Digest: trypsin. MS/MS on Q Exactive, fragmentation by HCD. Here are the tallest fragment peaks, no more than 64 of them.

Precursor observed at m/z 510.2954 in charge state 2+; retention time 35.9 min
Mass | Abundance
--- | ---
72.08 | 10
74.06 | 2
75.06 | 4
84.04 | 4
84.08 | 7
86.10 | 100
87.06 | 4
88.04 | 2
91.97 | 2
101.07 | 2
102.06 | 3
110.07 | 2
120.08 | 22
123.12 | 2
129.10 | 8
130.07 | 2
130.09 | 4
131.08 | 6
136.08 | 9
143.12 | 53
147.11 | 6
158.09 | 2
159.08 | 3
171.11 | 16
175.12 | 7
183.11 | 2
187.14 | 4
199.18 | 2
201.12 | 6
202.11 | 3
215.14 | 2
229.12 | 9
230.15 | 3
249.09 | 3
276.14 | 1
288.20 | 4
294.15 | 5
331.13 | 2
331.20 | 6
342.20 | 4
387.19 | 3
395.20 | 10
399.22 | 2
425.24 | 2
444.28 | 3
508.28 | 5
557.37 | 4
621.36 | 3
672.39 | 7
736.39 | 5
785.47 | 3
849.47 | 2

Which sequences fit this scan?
{"GIIDLLTM[Oxidation]K": 0.99}

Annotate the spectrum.
147.11 = y1, 294.15 = y2, 395.20 = y3, 508.28 = y4, 621.36 = y5, 736.39 = y6, 849.47 = y7, 425.24 = y7++, 171.11 = b2, 399.22 = b4, 129.10 = y1-H2O, 130.09 = y1-NH3, 230.15 = y2-CH4SO, 276.14 = y2-H2O, 331.20 = y3-CH4SO, 444.28 = y4-CH4SO, 557.37 = y5-CH4SO, 672.39 = y6-CH4SO, 785.47 = y7-CH4SO, 143.12 = a2, 187.14 = LT-CO internal, 201.12 = ID-CO internal, 215.14 = LT internal, 229.12 = ID internal, 249.09 = TM[Oxidation] internal, 342.20 = IID internal, 74.06 = imm T, 84.08 = imm K-NH3, 86.10 = imm L/I, 88.04 = imm D

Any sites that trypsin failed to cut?
There are none.

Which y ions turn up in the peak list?
y1, y2, y3, y4, y5, y6 and y7.

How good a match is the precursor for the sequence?
Against the calculated m/z of 510.2939, the error is +2.9 ppm.

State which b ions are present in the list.
b2 and b4.